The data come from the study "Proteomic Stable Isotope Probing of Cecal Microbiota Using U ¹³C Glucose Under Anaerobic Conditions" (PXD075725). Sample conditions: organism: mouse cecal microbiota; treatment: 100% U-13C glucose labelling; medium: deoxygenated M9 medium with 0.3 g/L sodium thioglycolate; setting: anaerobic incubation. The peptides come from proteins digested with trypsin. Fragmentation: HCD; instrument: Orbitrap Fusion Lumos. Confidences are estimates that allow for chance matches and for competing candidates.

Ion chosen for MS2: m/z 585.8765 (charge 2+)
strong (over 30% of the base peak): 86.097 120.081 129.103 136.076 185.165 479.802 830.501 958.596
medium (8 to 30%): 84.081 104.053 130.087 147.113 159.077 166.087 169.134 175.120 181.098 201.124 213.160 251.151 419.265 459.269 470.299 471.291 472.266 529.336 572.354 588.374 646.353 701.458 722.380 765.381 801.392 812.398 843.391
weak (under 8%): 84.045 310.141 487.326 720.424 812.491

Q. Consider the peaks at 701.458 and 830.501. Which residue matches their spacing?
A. The match is glutamate (E): gap 129.043, residue mass 129.043.

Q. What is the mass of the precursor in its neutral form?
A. Result 1169.738 Da; calc: (m/z − 1.00728) × 2.

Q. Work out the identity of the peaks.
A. 147.113 y_1 +K | 487.326 y_5 | 588.374 y_6 +T | 701.458 y_7 +L | 830.501 y_8 +E | 958.596 y_9 +K | 479.802 y_9++ | 529.336 y_10++ +V | 213.160 b_2 +LV | 470.299 b_4 +KE | 129.103 y_1-H2O | 130.087 y_1-NH3 | 812.491 y_8-H2O | 471.291 y_9-NH3++ | 185.165 a_2 | 159.077 TG internal | 84.045 Imm-E-H2O | 84.081 Imm-K-NH3 | 86.097 Imm-L/I

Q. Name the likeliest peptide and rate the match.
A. LVKELTGLGLK
Match probability: 99%

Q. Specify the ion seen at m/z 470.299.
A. That peak, m/z 470.299, is b_4: the first 4 residues (LVKE), charge 1+.

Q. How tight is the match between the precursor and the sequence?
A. +0.1 ppm, based on a calculated m/z of 585.8765.

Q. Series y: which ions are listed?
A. y1, y5, y6, y7, y8, y9 and y10.